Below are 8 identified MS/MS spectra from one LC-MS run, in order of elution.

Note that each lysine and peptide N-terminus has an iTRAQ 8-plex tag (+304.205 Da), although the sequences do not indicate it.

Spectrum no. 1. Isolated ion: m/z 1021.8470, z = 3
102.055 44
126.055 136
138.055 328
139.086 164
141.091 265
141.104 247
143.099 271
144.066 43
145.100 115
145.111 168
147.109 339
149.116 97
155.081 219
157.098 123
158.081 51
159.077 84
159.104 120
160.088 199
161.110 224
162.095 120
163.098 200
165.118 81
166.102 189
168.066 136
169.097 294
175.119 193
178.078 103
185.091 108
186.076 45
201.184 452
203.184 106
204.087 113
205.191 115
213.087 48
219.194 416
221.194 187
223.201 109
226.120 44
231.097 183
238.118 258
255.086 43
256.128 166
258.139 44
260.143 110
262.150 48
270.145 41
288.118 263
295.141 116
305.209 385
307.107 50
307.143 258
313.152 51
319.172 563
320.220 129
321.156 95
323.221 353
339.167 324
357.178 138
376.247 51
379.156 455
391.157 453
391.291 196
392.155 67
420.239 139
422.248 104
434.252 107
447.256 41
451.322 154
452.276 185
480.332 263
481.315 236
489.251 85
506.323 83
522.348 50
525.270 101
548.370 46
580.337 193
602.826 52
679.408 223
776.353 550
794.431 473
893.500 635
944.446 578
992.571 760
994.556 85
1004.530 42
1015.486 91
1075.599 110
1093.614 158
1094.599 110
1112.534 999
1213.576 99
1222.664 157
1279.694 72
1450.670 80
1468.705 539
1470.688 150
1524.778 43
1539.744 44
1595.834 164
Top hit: FQVDVVTEGSSAAPGTTPAPAPGSTDGSR (prob. 99%)
Precursor error: +3.0 ppm
Explained intensity: 43%
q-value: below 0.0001
Fragment annotation: 102.055 E immonium, 160.088 y3++, 175.119 y1, 226.120 APG internal, 238.118 PGT-H2O internal, 256.128 PGT internal, 262.150 y2, 270.145 TPA internal, 288.118 TEG internal, 313.152 APGS internal, 319.172 y3, 357.178 PGTT internal, 452.276 b1, 525.270 PGTTPA internal, 580.337 b2, 679.408 b3, 776.353 y8, 794.431 b4, 893.500 b5, 944.446 y10, 992.571 b6, 1015.486 y11, 1075.599 b7-H2O, 1093.614 b7, 1112.534 y12, 1213.576 y13, 1222.664 b8, 1279.694 b9, 1450.670 y16-H2O, 1468.705 y16, 1524.778 b12, 1539.744 y17, 1595.834 b13

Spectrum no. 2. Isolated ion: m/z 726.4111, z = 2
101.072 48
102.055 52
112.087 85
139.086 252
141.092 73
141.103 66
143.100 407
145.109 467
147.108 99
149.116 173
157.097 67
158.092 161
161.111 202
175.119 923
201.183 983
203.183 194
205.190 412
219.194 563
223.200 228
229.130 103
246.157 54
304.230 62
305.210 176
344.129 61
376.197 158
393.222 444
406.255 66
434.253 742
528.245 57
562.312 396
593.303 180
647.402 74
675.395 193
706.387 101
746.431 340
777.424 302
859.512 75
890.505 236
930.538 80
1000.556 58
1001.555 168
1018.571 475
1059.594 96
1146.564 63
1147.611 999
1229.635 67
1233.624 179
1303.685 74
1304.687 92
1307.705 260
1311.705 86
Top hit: EQLAIAEFAR (prob. 99%)
Precursor error: -0.7 ppm
Explained intensity: 46%
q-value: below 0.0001
Fragment annotation: 101.072 Q immonium, 102.055 E immonium, 112.087 R-NH3 immonium, 158.092 y1-NH3, 175.119 y1, 229.130 y2-NH3, 246.157 y2, 305.210 whole tag, 376.197 y3-NH3, 393.222 y3, 406.255 a1, 434.253 b1, 562.312 b2, 593.303 y5, 647.402 a3, 675.395 b3, 706.387 y6, 746.431 b4, 777.424 y7, 859.512 b5, 890.505 y8, 1000.556 y9-H2O, 1018.571 y9, 1059.594 b7

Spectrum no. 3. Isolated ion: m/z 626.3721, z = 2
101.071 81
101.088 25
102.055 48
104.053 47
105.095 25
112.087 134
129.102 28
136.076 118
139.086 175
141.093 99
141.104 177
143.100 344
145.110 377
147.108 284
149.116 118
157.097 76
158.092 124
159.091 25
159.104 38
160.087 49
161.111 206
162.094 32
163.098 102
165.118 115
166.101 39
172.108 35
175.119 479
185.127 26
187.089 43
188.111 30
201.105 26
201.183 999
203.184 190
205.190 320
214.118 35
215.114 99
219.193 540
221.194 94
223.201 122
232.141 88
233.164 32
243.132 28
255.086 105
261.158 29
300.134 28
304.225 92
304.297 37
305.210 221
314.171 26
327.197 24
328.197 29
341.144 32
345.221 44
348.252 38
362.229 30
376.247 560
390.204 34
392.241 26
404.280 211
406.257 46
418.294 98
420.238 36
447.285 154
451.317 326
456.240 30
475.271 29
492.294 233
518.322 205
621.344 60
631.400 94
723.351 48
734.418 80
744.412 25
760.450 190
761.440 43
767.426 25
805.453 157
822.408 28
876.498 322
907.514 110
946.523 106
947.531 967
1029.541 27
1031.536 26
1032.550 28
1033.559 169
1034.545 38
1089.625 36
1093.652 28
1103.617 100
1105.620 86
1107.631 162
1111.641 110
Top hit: AAALEFLGR (prob. 99%)
Precursor error: +0.5 ppm
Explained intensity: 30%
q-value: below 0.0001
Fragment annotation: 102.055 E immonium, 112.087 R-NH3 immonium, 158.092 y1-NH3, 175.119 y1, 215.114 y2-NH3, 232.141 y2, 305.210 whole tag, 314.171 ALE internal, 328.197 y3-NH3, 345.221 y3, 348.252 a1, 376.247 b1, 390.204 LEF internal, 447.285 b2, 475.271 y4-NH3, 492.294 y4, 518.322 b3, 621.344 y5, 631.400 b4, 734.418 y6, 760.450 b5, 805.453 y7, 876.498 y8, 907.514 b6

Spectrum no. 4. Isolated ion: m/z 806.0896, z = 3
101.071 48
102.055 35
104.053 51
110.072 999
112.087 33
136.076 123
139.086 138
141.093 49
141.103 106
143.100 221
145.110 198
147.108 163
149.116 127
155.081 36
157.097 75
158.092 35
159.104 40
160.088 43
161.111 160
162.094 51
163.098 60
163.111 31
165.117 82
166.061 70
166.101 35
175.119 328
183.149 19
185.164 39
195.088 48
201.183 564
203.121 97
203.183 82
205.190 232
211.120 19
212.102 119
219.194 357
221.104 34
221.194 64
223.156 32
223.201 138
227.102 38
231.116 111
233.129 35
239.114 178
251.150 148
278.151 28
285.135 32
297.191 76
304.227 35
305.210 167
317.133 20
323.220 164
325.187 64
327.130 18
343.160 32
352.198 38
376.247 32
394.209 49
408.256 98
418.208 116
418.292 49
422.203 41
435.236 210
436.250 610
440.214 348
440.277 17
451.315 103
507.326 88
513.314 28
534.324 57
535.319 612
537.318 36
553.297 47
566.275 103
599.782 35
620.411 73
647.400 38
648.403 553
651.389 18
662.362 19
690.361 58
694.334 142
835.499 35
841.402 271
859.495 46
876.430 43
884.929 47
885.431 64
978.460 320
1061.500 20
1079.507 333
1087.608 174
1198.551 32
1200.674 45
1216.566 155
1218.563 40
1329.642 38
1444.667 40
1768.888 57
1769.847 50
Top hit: MVIPGGIDIHTHFQMPYR (prob. 99%)
Precursor error: -1.2 ppm
Explained intensity: 61%
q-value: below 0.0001
Fragment annotation: 101.071 Q immonium, 104.053 M immonium, 110.072 H immonium, 112.087 R-NH3 immonium, 136.076 Y immonium, 155.081 PG internal, 158.092 y1-NH3, 175.119 y1, 211.120 HT-CO internal, 212.102 PGG internal, 221.104 HT-H2O internal, 223.156 IH-CO internal, 239.114 HT internal, 251.150 IH internal, 285.135 HF internal, 305.210 whole tag, 325.187 IPGG internal, 343.160 GGID internal, 352.198 IHT internal, 408.256 a1, 418.208 y3-NH3, 435.236 y3, 436.250 b1, 440.214 PGGID internal, 507.326 a2, 535.319 b2, 553.297 PGGIDI internal, 566.275 y4, 599.782 y9-H2O++, 620.411 a3, 648.403 b3, 694.334 y5, 841.402 y6, 859.495 b6, 876.430 y15-NH3++, 884.929 y15++, 885.431 y15++ 13C, 978.460 y7, 1061.500 y8-H2O, 1079.507 y8, 1087.608 b8, 1198.551 y9-H2O, 1200.674 b9, 1216.566 y9, 1329.642 y10, 1444.667 y11

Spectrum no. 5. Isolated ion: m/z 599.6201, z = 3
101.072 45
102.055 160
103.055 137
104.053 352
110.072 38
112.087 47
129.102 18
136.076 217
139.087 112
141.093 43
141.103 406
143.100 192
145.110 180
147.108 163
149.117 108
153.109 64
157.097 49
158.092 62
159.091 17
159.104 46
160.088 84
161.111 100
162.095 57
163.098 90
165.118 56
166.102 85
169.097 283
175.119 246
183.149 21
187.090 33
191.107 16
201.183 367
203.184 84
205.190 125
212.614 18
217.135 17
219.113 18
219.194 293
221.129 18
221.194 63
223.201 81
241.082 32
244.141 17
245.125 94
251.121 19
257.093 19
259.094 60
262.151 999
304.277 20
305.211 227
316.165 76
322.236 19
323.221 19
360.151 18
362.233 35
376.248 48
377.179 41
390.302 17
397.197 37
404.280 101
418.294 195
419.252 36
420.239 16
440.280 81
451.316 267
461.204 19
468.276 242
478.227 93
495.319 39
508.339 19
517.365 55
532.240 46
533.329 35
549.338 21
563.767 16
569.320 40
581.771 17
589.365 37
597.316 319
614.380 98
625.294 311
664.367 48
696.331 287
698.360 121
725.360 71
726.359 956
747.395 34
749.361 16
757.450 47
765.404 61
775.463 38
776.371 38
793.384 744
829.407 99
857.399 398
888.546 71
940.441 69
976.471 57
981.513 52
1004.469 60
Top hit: YEEMFPAFTDSR (prob. 99%)
Precursor error: -0.5 ppm
Explained intensity: 62%
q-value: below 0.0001
Fragment annotation: 102.055 E immonium, 104.053 M immonium, 112.087 R-NH3 immonium, 136.076 Y immonium, 141.103 PA-CO internal, 158.092 y1-NH3, 169.097 PA internal, 175.119 y1, 219.113 AF internal, 241.082 EE-H2O internal, 244.141 y2-H2O, 245.125 y2-NH3, 259.094 EE internal, 262.151 y2, 305.211 whole tag, 316.165 FPA internal, 360.151 y3-NH3, 377.179 y3, 397.197 y7++, 440.280 a1, 461.204 y4-NH3, 468.276 b1, 478.227 y4, 532.240 PAFTD internal, 569.320 a2, 597.316 b2, 625.294 y5, 696.331 y6, 698.360 a3, 726.359 b3, 793.384 y7, 829.407 a4, 857.399 b4, 940.441 y8, 976.471 a5, 1004.469 b5

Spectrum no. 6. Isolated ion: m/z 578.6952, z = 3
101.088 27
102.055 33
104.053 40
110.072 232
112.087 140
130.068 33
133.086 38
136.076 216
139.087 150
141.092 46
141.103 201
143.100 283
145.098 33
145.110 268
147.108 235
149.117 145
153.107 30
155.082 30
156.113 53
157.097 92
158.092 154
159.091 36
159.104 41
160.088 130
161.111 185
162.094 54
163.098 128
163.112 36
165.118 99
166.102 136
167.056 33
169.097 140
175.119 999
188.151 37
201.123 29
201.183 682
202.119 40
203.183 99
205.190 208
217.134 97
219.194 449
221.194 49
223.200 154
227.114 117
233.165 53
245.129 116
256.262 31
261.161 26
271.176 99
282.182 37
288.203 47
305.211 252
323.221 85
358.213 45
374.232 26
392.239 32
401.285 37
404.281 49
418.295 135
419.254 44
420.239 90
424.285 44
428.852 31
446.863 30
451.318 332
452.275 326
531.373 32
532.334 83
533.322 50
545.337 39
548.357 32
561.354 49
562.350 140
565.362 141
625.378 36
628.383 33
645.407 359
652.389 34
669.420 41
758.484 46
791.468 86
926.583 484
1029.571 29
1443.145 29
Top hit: FLSRPALPFILR (prob. 99%)
Precursor error: -1.2 ppm
Explained intensity: 34%
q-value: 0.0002
Fragment annotation: 112.087 R-NH3 immonium, 158.092 y1-NH3, 175.119 y1, 271.176 y2-NH3, 282.182 PAL internal, 288.203 y2, 305.211 whole tag, 358.213 LPF internal, 401.285 y3, 424.285 a1, 452.275 b1, 533.322 y9-NH3++, 545.337 b7++, 548.357 y4, 565.362 b2, 628.383 y5-NH3, 645.407 y5, 652.389 b3, 758.484 y6, 791.468 b4-NH3, 926.583 y8

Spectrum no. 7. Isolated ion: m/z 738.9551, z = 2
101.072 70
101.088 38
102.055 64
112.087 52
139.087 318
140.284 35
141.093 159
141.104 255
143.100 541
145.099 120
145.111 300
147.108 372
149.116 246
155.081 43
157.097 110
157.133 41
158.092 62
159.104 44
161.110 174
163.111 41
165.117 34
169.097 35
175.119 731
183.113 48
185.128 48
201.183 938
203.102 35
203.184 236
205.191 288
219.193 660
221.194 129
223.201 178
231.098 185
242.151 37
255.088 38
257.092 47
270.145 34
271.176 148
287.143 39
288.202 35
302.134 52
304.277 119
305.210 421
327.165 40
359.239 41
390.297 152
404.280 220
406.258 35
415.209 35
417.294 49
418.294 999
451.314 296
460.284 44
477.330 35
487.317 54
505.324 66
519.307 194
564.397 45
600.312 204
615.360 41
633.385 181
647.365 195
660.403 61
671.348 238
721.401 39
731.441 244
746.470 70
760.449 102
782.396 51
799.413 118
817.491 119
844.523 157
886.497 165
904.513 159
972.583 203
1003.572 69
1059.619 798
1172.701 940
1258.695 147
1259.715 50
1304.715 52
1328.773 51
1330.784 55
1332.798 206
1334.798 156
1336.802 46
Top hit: LSQLASLTALR (prob. 99%)
Precursor error: -1.5 ppm
Explained intensity: 31%
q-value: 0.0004
Fragment annotation: 101.072 Q immonium, 112.087 R-NH3 immonium, 158.092 y1-NH3, 175.119 y1, 271.176 y2-NH3, 288.202 y2, 305.210 whole tag, 359.239 y3, 390.297 a1, 418.294 b1, 460.284 y4, 477.330 a2, 487.317 b2-H2O, 505.324 b2, 633.385 b3, 660.403 y6, 731.441 y7, 746.470 b4, 844.523 y8, 972.583 y9, 1059.619 y10

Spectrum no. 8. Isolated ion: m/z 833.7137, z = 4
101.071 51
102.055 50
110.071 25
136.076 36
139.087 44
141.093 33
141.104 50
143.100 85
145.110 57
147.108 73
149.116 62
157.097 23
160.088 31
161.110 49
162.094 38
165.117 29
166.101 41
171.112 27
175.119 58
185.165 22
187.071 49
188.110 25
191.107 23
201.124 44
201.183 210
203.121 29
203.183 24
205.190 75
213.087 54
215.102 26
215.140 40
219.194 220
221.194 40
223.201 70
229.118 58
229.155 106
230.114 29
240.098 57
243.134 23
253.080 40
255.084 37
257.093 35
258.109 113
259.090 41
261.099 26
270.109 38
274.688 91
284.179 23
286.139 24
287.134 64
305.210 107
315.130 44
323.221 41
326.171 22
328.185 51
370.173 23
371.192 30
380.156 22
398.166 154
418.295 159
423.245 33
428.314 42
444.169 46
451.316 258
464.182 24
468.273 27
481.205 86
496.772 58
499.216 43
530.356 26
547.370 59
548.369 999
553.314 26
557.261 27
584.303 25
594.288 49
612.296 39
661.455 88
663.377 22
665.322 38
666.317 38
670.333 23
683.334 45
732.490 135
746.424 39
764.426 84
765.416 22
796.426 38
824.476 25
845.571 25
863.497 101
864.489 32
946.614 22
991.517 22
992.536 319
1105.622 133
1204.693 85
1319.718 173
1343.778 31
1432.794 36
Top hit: LMGGTVELVDIGEQELPDGQTLALPK (prob. 99%)
Precursor error: +1.5 ppm
Explained intensity: 61%
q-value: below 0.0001
Fragment annotation: 101.071 Q immonium, 102.055 E immonium, 171.112 IG internal, 187.071 GE internal, 201.124 TV internal, 213.087 PD internal, 215.102 VD internal, 215.140 TL internal, 229.118 VE internal, 230.114 QT internal, 240.098 EQ-H2O internal, 243.134 EL internal, 258.109 EQ internal, 270.109 PDG internal, 274.688 y2++, 286.139 DIG internal, 287.134 GQT internal, 305.210 whole tag, 315.130 GEQ internal, 326.171 LPD internal, 328.185 LVD internal, 371.192 QEL internal, 398.166 PDGQ internal, 418.295 b1, 444.169 GEQE internal, 451.316 y1, 499.216 PDGQT internal, 530.356 y2-H2O, 548.369 y2, 612.296 PDGQTL internal, 661.455 y3, 663.377 b4, 732.490 y4, 746.424 b5-H2O, 764.426 b5, 845.571 y5, 863.497 b6, 946.614 y6, 992.536 b7, 1105.622 b8, 1204.693 b9, 1319.718 b10, 1343.778 y10, 1432.794 b11

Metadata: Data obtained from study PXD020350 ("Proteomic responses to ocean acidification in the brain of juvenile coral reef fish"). The origin of the sample is Acanthochromis polyacanthus. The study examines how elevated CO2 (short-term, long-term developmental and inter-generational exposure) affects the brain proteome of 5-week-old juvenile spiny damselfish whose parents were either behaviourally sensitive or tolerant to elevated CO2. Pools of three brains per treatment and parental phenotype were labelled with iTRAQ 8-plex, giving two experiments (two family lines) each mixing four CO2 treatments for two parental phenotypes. Sample conditions: material: whole brain; time: juvenile, 5 weeks old; extract: protein, tryptic peptides, SCX fractionated; mixed channels: control and elevated CO2 (short-term, long-term, inter-generational) for sensitive and tolerant parental phenotypes. The peptides come from proteins digested with trypsin. Tandem mass spectra were obtained on Q Exactive HF.